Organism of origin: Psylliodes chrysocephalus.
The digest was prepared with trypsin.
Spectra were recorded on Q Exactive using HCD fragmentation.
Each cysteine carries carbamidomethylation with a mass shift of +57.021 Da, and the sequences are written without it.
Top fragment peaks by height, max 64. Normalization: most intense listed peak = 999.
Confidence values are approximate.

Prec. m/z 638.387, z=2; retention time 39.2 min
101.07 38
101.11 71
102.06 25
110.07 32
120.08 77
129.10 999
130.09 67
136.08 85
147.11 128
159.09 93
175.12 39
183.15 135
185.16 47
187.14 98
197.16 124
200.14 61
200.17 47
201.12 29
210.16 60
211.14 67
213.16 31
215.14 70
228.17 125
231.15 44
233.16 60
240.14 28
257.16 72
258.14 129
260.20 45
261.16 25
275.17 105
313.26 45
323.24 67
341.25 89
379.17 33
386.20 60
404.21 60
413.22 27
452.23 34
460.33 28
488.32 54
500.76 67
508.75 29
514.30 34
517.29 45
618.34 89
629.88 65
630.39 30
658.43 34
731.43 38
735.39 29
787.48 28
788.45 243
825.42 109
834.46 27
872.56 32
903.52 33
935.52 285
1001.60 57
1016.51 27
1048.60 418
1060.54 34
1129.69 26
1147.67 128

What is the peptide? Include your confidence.
KVLFGLTLEQK (high, 99%)

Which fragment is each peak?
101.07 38 immonium Q
101.11 71 a1
102.06 25 immonium E
110.07 32 unassigned
120.08 77 immonium F
129.10 999 y1-H2O
130.09 67 y1-NH3
136.08 85 unassigned
147.11 128 y1
159.09 93 unassigned
175.12 39 unassigned
183.15 135 unassigned
185.16 47 int(VL-CO)
187.14 98 int(LT-CO)
197.16 124 unassigned
200.14 61 unassigned
200.17 47 a2
201.12 29 unassigned
210.16 60 b2-H2O
211.14 67 b2-NH3
213.16 31 int(VL)
215.14 70 int(LT)
228.17 125 b2
231.15 44 unassigned
233.16 60 int(LF-CO)
240.14 28 unassigned
257.16 72 y2-H2O
258.14 129 y2-NH3
260.20 45 unassigned
261.16 25 int(LF)
275.17 105 y2
313.26 45 a3
323.24 67 b3-H2O
341.25 89 b3
379.17 33 unassigned
386.20 60 y3-H2O
404.21 60 y3
413.22 27 unassigned
452.23 34 unassigned
460.33 28 unassigned
488.32 54 b4
500.76 67 unassigned
508.75 29 unassigned
514.30 34 unassigned
517.29 45 y4
618.34 89 y5
629.88 65 precursor-NH3²⁺
630.39 30 unassigned
658.43 34 b6
731.43 38 y6
735.39 29 unassigned
787.48 28 unassigned
788.45 243 y7
825.42 109 unassigned
834.46 27 unassigned
872.56 32 b8
903.52 33 unassigned
935.52 285 y8
1001.60 57 b9
1016.51 27 unassigned
1048.60 418 y9
1060.54 34 unassigned
1129.69 26 unassigned
1147.67 128 y10

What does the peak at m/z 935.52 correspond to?
That's y8 at m/z 935.52, in other words the last 8 residues (FGLTLEQK), charge 1+.

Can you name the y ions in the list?
y1, y2, y3, y4, y5, y6, y7, y8, y9 and y10.

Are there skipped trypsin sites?
Missed cleavage count: 1; located after K1.

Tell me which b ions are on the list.
b2, b3, b4, b6, b8 and b9.